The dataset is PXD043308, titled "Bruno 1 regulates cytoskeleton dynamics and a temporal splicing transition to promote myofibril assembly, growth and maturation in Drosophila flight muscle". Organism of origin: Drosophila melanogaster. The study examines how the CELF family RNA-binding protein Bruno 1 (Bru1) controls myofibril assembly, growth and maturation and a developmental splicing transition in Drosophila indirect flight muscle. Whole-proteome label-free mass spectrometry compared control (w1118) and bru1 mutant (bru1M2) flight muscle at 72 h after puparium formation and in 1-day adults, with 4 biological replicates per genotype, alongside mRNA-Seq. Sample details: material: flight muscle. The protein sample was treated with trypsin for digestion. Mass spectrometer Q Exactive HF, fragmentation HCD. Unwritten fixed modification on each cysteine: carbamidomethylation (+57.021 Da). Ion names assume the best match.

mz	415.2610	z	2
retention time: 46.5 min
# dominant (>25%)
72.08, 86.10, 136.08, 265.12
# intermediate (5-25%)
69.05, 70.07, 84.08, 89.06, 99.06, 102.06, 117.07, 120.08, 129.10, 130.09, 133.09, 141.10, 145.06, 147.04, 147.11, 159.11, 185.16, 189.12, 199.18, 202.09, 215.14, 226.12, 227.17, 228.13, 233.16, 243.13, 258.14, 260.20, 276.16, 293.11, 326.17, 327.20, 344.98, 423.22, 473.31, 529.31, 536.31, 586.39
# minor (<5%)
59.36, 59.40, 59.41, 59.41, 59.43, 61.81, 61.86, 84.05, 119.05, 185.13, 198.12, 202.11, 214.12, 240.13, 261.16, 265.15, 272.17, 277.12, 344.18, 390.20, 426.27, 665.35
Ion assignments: y1+ (147.11); y2+ (260.20); y4+ (473.31); y5+ (586.39); b2+ (145.06); y1-H2O+ (129.10); y1-NH3+ (130.09); b3-H2O+ (226.12); a2+ (117.07); VIN internal (327.20); VINV internal (426.27); immonium V (72.08); immonium K-NH3 (84.08); immonium L/I (86.10)
Candidates, best first:
1) GSVINVLK	very strong, 99%
Elemental formula: C37H68N10O11
Theoretical neutral mass: 828.5069 Da
Matched intensity: 35%
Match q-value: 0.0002
Precursor neutral mass: 828.507 Da
Stretches of unproven order: G1-S2, N5-V6